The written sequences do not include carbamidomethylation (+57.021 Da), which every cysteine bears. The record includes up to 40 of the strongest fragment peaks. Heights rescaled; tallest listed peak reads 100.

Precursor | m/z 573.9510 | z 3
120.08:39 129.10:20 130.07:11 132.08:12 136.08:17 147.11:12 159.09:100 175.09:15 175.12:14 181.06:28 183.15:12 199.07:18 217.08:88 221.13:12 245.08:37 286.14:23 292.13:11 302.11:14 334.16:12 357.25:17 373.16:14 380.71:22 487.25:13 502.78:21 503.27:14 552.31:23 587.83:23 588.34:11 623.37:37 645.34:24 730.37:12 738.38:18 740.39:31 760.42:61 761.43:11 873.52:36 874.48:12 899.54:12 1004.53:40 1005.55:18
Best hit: DEWDAVMLHSFTLR
Probability: 99%
Modified residues: none; Formula: C77H114N20O23S; Matched intensity: 54%; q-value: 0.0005; Organism: Homo sapiens
Assignments: 120.08 is immonium F, 159.09 is immonium W, 175.12 is y1, 217.08 is a2, 245.08 is b2, 286.14 is internal DAV, 302.11 is internal WD, 373.16 is internal WDA, 380.71 is y6++, 502.78 is y8++, 552.31 is y9++, 587.83 is y10++, 645.34 is y11++, 738.38 is y12++, 760.42 is y6

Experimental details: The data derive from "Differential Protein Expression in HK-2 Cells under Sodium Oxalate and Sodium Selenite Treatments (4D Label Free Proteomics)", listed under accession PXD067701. This sample is of Homo sapiens origin. The sample: strain: HK-2; material: cells. Proteins were subjected to digestion with trypsin. The measurements used Q Exactive as the mass spectrometer and HCD for fragmentation.